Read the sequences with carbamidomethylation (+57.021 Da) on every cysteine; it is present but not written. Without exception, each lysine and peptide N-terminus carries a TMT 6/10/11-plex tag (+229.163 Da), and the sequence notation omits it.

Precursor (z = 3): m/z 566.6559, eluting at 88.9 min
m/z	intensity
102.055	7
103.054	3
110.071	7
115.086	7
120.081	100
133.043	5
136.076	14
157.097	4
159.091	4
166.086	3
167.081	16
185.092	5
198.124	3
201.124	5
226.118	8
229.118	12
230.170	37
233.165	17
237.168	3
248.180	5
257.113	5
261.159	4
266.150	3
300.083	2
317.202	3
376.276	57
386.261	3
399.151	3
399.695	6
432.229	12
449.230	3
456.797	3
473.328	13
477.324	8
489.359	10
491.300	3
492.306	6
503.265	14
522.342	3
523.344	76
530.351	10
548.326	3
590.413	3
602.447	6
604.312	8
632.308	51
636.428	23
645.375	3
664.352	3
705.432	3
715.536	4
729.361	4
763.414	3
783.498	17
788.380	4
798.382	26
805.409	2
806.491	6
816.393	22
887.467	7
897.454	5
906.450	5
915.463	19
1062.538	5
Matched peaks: imm(E) = 102.055; imm(F) = 120.081; internal-PS-CO = 157.097; internal-PS-H2O = 167.081; internal-PS = 185.092; intact tag = 230.170; internal-FL-CO = 233.165; internal-FL = 261.159; b1 = 317.202; y1 = 376.276; b2 = 432.229; b3 = 503.265; y2 = 523.344; a4 = 604.312; b4 = 632.308; y3 = 636.428; b5 = 729.361; y4 = 783.498; b6-H2O = 798.382; b6 = 816.393; a7 = 887.467; b7-H2O = 897.454; b7 = 915.463; b8 = 1062.538
Candidate sequences:
1. SDAEPSVFLFK: firm
Monoisotopic mass: 1696.9442 Da
Mass error: +1.0 ppm
Explained intensity: 72%
Bond coverage: 10 of 10
Protein match: IGK protein (IGK, Q05B55)
Residues: 134-144
Protein's organism: Bos taurus
Order taken from the database: none

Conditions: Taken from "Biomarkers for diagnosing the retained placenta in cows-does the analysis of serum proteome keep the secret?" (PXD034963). Taxonomy: Bos taurus. Recorded for this sample: material: serum; time: 12-24 h after calving; mixed groups: retained placenta and physiologic puerperium samples plus pooled internal standard. The protease here was trypsin. Acquisition was done on Q Exactive.